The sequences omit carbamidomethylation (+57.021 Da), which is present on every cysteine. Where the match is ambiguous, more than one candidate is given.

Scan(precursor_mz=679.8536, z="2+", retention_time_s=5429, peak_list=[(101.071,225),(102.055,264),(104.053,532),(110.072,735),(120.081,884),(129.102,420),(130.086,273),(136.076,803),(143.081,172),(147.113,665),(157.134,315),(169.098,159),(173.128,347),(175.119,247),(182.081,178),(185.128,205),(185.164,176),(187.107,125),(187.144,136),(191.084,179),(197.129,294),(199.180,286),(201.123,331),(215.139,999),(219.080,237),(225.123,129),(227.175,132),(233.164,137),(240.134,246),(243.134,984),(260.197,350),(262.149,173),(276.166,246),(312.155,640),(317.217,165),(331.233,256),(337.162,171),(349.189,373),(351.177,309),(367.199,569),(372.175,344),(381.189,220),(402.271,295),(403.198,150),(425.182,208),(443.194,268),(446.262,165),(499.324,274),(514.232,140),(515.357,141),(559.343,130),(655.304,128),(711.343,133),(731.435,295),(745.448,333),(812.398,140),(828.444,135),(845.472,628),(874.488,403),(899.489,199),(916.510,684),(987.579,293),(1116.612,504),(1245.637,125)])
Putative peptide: [-17.0265]-QLSMANSEIAALK (0.99)
Molecular formula: C58H99N15O20S
Calculated mass: 1357.6912 Da
Bond coverage: 10 of 12
Protein's organism: Giardia intestinalis
Explained peaks: y1 +K at 147.113, y2 +L at 260.197, y3 +A at 331.233, y4 +A at 402.271, y5 +I at 515.357, y7 +SE at 731.435, y8 +N at 845.472, y9 +A at 916.510, b2 +[-17.0265]-QL at 225.123, b3 +S at 312.155, b4 +M at 443.194, b5 +A at 514.232, y1-H2O at 129.102, y1-NH3 at 130.086, y8-NH3 at 828.444, y9-NH3 at 899.489, b4-H2O at 425.182, a2 at 197.129, LSMA internal at 403.198, immonium Q at 101.071, immonium E at 102.055, immonium M at 104.053

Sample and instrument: The specimen is from Giardia lamblia ATCC 50803. Sample details: material: trophozoite cells; medium: TYI-S-33; strain: WB-C6; genotype: parental, metronidazole sensitive. The proteins underwent trypsin digestion. Setup: Q Exactive Plus, HCD.